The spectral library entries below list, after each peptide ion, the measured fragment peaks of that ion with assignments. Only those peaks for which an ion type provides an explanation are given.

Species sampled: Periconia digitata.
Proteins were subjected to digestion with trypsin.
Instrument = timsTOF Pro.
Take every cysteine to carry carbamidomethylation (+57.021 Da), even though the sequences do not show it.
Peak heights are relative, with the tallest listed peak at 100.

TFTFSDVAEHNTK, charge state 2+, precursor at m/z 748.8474
peak 624.797 25 y11++
peak 628.293 15 y5
peak 699.339 22 y6
peak 798.403 11 y7
peak 913.434 49 y8
peak 983.446 11 y9-NH3
peak 1000.462 100 y9
peak 1129.515 16 y10-H2O
peak 1147.532 34 y10
peak 1248.595 52 y11
Assignment confidence: 99%